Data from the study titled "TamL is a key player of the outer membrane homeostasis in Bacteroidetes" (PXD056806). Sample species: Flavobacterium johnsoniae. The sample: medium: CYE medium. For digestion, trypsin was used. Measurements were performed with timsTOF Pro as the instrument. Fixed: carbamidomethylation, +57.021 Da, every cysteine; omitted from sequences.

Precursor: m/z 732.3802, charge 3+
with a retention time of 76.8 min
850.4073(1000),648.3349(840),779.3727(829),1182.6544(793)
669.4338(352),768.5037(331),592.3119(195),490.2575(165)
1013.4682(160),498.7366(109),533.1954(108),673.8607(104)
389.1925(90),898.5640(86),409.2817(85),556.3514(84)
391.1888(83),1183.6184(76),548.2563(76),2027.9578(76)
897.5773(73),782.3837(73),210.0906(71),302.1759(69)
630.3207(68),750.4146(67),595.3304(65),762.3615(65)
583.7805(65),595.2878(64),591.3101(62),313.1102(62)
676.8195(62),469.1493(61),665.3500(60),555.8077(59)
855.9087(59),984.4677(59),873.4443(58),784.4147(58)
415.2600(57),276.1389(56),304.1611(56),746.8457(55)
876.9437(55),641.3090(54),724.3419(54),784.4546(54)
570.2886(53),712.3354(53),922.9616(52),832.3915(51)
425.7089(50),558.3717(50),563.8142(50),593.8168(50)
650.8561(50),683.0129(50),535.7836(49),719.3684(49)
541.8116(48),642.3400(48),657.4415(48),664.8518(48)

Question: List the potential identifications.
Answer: LPVVFIVENNGYAMGTSVER
Confidence: near certain, 99%

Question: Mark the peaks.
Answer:
y2 +ER 304.1611
y4 +SV 490.2575
y5 +T 591.3101
y6 +G 648.3349
y7 +M 779.3727
y8 +A 850.4073
y8++ 425.7089
y9 +Y 1013.4682
b4 409.2817
b5 +F 556.3514
b6 +I 669.4338
b7 +V 768.5037
b11 1182.6544
y6-H2O 630.3207
y8-H2O 832.3915